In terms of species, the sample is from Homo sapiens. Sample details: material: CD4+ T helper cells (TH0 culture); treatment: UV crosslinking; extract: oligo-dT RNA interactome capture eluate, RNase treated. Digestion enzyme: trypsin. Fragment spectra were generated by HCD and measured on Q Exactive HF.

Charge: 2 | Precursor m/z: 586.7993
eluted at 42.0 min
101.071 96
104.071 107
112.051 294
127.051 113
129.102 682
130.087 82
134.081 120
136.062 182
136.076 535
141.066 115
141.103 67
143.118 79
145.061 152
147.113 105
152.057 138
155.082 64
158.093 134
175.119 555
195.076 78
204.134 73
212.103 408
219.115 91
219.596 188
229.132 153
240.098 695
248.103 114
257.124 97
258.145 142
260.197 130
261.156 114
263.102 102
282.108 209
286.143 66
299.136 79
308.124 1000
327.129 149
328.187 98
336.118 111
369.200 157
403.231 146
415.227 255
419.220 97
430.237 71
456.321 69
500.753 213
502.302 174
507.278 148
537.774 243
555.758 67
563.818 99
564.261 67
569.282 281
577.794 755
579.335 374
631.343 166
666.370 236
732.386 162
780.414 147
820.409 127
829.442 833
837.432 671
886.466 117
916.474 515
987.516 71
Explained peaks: 175.119 (y1 +R) | 403.231 (y3 +VE) | 502.302 (y4 +V) | 631.343 (y5 +E) | 732.386 (y6 +T) | 829.442 (y7 +P) | 415.227 (y7++) | 916.474 (y8 +S) | 987.516 (y9 +A) | 257.124 (b2 +(cam)-QA) | 240.098 (b2-NH3) | 327.129 (b3-NH3) | 158.093 (a1) | 229.132 (a2) | 577.794 (precursor-H2O++) | 286.143 (internal SPT) | 328.187 (internal EVV) | 101.071 (imm(Q))
Suggested sequence: (cam)-QASPTEVVER 80%
Observed mass: 1171.584 Da